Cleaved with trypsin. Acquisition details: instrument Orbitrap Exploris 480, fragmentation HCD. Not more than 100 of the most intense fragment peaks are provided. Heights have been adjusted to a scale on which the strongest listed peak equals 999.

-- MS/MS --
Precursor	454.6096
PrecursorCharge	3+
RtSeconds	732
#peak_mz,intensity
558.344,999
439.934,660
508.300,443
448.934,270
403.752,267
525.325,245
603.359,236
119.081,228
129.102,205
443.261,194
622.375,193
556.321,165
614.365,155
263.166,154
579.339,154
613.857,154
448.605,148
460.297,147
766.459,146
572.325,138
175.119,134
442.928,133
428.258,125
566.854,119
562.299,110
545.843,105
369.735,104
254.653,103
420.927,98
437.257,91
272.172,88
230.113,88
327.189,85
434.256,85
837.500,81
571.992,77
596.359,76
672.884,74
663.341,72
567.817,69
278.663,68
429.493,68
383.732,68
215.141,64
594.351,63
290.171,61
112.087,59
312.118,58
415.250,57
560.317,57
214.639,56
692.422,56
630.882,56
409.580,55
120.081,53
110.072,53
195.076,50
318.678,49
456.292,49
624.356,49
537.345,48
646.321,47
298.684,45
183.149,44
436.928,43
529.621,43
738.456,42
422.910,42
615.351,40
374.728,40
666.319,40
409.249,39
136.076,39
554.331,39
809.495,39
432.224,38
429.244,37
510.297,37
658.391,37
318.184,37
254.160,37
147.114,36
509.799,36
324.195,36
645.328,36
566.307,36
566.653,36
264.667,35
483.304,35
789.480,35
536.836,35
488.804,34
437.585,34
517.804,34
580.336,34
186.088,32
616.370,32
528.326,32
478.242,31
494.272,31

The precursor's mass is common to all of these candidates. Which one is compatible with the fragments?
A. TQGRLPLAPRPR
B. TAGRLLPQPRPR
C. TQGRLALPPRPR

Answer: A
Matched b and y ions stand at 19 for A, 11 for B and 15 for C.

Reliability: near certain, 99%
Peak annotations:
ion	m/z
y1	175.119
y2	272.172
y3(2+)	214.639
y4	525.325
y4(2+)	263.166
y5	596.359
y5(2+)	298.684
y7(2+)	403.752
y8(2+)	460.297
y10(2+)	566.854
y11(2+)	630.882
y11(3+)	420.927
b2	230.113
b5	556.321
b5(2+)	278.663
b6(2+)	327.189
b7	766.459
b7(2+)	383.732
b8	837.500
b11(2+)	594.351
y2-H2O	254.160
y4-NH3	508.300
y4-NH3(2+)	254.653
y5-NH3	579.339
y5-NH3(2+)	290.171
y6-NH3	692.422
y7-NH3	789.480
y10-NH3(2+)	558.344
y11-NH3(2+)	622.375
b6-H2O(2+)	318.184
b6-NH3(2+)	318.678
b7-H2O(2+)	374.728
a5	528.326
a7	738.456
a8	809.495
precursor-H2O(3+)	448.605
precursor-NH3(3+)	448.934
QG internal	186.088
imm(R-NH3)	112.087